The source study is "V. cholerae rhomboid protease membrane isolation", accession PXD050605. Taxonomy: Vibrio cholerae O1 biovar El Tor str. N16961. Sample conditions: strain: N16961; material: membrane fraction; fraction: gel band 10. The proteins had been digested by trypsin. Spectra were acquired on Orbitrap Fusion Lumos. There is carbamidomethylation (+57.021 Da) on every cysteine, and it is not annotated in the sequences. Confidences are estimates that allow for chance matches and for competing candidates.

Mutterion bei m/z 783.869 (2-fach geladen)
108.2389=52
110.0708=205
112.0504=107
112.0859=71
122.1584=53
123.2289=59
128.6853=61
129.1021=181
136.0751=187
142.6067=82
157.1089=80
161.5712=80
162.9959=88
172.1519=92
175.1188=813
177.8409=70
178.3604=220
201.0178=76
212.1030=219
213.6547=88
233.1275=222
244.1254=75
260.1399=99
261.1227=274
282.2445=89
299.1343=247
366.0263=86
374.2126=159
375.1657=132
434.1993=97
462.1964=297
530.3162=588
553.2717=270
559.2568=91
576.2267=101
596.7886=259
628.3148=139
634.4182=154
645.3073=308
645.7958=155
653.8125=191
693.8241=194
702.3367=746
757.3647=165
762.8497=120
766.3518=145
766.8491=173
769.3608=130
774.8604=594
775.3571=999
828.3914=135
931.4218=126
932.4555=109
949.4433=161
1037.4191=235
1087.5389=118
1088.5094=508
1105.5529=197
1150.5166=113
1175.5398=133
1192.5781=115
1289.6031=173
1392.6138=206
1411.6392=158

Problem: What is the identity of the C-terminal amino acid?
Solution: The residue is arginine (R).

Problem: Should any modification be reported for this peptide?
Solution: No, none to report.

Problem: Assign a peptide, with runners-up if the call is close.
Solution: YPNSPYAEDAQRR
Certainty: confident, 99%

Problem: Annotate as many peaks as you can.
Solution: y1 = 175.1188, y4 = 530.3162, y9++ = 553.2717, y10 = 1192.5781, y10++ = 596.7886, y11++ = 653.8125, y12++ = 702.3367, b2 = 261.1227, b3 = 375.1657, b4 = 462.1964, b5 = 559.2568, b9 = 1037.4191, b12 = 1392.6138, y1-H2O = 157.1089, y5-NH3 = 628.3148, y6-NH3 = 757.3647, y7-NH3 = 828.3914, y9-H2O = 1087.5389, y9-NH3 = 1088.5094, y10-NH3 = 1175.5398, y12-NH3++ = 693.8241, a2 = 233.1275, p-H2O++ = 774.8604, p-NH3++ = 775.3571, int. PN = 212.1030, int. PNS = 299.1343, int. PYAED = 576.2267, imm. R-NH3 = 112.0859, imm. Y = 136.0751